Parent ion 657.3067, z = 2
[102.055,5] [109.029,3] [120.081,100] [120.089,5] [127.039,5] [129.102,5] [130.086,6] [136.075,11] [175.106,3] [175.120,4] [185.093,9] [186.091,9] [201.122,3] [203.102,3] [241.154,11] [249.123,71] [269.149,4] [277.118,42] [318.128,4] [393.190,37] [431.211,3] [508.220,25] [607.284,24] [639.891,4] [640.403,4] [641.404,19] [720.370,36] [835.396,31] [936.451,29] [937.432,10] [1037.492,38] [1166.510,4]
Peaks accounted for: 175.120 = y1 +R; 393.190 = y3 +MS; 508.220 = y4 +D; 607.284 = y5 +V; 720.370 = y6 +L; 835.396 = y7 +D; 936.451 = y8 +T; 1037.492 = y9 +T; 277.118 = b2 +FE; 249.123 = a2; 175.106 = internal TT-CO; 185.093 = internal TT-H2O; 203.102 = internal TT; 318.128 = internal TTD; 431.211 = internal TTDL; 102.055 = E immonium; 120.081 = F immonium
Possible sequences:
* FETTDLVDMSR (99%)
Formula: C55H88N14O21S | Theoretical neutral mass: 1312.5969 Da | Precursor mass error: +1.5 ppm | Intensity explained: 82% | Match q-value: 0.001 | Source protein: Uncharacterized protein (AFUB_097500, B0YE15) | Precursor neutral mass: 1312.599 Da | Residues the ladder does not order: F1-E2, M9-S10

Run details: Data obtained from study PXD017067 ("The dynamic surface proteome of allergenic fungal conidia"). The protease here was trypsin. The measurements were made on Q Exactive.